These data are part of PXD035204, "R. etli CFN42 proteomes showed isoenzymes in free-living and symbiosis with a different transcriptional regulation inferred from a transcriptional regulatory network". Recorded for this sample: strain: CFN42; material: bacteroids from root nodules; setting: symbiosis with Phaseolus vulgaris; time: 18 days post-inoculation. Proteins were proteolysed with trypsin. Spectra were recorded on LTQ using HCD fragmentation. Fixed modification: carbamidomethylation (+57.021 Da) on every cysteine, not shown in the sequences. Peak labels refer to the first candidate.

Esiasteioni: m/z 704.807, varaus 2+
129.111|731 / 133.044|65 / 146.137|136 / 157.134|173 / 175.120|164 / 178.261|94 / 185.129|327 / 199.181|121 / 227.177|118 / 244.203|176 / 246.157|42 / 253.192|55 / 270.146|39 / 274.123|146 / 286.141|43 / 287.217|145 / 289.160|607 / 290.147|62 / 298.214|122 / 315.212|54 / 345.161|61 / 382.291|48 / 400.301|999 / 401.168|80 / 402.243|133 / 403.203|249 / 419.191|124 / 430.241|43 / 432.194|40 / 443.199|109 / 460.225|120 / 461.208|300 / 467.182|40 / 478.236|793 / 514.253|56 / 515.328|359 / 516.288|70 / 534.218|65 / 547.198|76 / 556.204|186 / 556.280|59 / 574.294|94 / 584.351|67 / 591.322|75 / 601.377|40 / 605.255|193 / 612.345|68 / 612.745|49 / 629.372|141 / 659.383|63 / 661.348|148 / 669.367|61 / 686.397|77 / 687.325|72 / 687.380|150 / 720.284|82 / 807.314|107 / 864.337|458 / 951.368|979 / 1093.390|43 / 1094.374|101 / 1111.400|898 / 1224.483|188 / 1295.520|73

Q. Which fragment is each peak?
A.
175.120 → y1 +R
290.147 → y2 +D
419.191 → y3 +E
534.218 → y4 +D
605.255 → y5 +A
720.284 → y6 +D
807.314 → y7 +S
864.337 → y8 +G
951.368 → y9 +S
1111.400 → y10 +C
556.204 → y10(2+)
1224.483 → y11 +I
612.745 → y11(2+)
1295.520 → y12 +A
185.129 → b2 +LA
298.214 → b3 +I
467.182 → y9-H2O(2+)
1093.390 → y10-H2O
1094.374 → y10-NH3
547.198 → y10-H2O(2+)
157.134 → a2
345.161 → AIC internal
432.194 → AICS internal
133.044 → C(cam) immonium

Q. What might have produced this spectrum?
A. LAICSGSDADEDR - 99%

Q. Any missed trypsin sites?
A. Count: 0.

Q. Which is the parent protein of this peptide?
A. Two-component response regulator protein (RHE_CH00627, Q2KCJ3), residues 86 to 98.